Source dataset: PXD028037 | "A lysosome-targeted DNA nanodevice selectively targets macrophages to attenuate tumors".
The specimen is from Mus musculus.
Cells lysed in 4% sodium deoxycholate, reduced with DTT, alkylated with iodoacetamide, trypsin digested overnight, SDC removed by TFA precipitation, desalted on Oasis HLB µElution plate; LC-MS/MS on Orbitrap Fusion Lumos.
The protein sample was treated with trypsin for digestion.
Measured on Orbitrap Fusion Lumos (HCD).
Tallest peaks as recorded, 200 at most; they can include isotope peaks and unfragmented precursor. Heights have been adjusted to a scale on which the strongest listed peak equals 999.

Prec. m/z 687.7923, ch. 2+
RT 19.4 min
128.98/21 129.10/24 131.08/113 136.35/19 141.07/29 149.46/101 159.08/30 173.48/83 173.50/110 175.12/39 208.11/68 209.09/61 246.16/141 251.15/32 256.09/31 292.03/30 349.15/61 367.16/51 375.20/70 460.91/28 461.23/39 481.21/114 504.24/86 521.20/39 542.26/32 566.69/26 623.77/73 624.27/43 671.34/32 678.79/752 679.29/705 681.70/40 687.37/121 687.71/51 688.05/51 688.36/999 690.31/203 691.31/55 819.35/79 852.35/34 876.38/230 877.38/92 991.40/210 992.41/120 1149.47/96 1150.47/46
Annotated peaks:
175.12	y1 +R
246.16	y2 +A
375.20	y3 +E
504.24	y4 +E
690.31	y6 +GE
819.35	y7 +E
876.38	y8 +G
991.40	y9 +N(+0.98)
1149.47	y11 +GT
623.77	y12++ +P
208.11	b2-H2O
209.09	b2-NH3
367.16	b4-NH3
481.21	b5-H2O
678.79	parent-H2O++
131.08	internal-GT-CO
141.07	internal-GT-H2O
159.08	internal-GT
679.29	parent-H2O++ isotope
877.38	y8 isotope
992.41	y9 isotope
1150.47	y11 isotope
Rank 1: QPGTN(+0.98)GEGEEEAR (confidence 99%)
Modifications: deamidation on N5 | Elemental formula: C53H83N17O26 | Mass error: +0.4 ppm | Share of listed intensity explained: 62% | Backbone bonds with an ion: 10 of 12 | Precursor neutral mass: 1373.570 Da | Residues the ladder does not order: G3-T4, G8-E9